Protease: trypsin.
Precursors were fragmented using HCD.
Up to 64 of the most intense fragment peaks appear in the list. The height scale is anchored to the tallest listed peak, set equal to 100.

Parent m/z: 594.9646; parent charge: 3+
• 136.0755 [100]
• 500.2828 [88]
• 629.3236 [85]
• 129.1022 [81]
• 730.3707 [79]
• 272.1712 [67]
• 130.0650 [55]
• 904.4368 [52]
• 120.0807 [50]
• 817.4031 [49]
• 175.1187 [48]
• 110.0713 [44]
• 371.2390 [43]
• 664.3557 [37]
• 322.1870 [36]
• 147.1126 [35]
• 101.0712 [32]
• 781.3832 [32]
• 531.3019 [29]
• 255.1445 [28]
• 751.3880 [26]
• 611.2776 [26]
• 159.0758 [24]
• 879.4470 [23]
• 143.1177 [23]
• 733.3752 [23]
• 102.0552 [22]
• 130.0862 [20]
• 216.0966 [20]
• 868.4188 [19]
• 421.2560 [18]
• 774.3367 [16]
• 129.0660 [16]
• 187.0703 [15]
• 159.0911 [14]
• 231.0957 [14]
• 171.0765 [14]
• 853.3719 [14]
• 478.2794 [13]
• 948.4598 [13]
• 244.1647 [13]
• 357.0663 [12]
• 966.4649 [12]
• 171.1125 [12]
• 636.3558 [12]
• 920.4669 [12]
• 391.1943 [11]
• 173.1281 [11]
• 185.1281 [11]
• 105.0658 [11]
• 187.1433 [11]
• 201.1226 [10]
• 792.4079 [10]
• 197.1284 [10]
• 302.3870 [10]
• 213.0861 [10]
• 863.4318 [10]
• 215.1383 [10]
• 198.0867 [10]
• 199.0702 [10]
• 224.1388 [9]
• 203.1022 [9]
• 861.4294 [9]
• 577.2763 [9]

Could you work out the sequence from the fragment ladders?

Neutral mass 1781.872 Da (precursor m/z 594.9646, 3+).

y series (read from the C-terminus; start 19.018, water plus a proton):
y1 175.1187: +156.1009 = R
y2 272.1712: +97.0525 = P
y3 371.2390: +99.0678 = V
y4 500.2828: +129.0438 = E
y5 629.3236: +129.0408 = E
y6 730.3707: +101.0471 = T
y7 817.4031: +87.0324 = S
y8 904.4368: +87.0337 = S
From the final y ion to the whole peptide (MH+): 878.44 = a gap of unknown composition

b ladder as read from the N-terminus, with a proton (1.007) as the base:
b2 171.1125: +170.1052 = perhaps A + V, or G + L/I (order unknown)
b4 421.2560: +250.1435 = perhaps H + L/I (order unknown)
b5 478.2794: +57.0234 = G
b6 664.3557: +186.0763 = W
b7 751.3880: +87.0323 = S
b8 879.4470: +128.0590 = Q

That gives [170.1052][250.1435]GWSQSSTEEVPR; these steps do not settle the rest.

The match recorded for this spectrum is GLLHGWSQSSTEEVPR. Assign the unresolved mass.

170.1052 Da is GL, whose residues add up to 170.106.
250.1435 Da is LH, whose residues add up to 250.143.
Total: 1781.870 Da calculated, 1781.872 Da from the precursor.

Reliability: very high, 99%
Identified fragments: 175.1187 (y1), 272.1712 (y2), 371.2390 (y3), 500.2828 (y4), 629.3236 (y5), 730.3707 (y6), 817.4031 (y7), 904.4368 (y8), 863.4318 (y15++), 171.1125 (b2), 421.2560 (b4), 478.2794 (b5), 664.3557 (b6), 751.3880 (b7), 879.4470 (b8), 255.1445 (y2-NH3), 733.3752 (b7-H2O), 861.4294 (b8-H2O), 948.4598 (b9-H2O), 143.1177 (a2), 636.3558 (a6), 197.1284 (int(VP)), 198.0867 (int(SQ-H2O)), 203.1022 (int(TE-CO)), 213.0861 (int(TE-H2O)), 216.0966 (int(SQ)), 231.0957 (int(TE)), 101.0712 (immonium Q), 102.0552 (immonium E), 110.0713 (immonium H), 159.0911 (immonium W)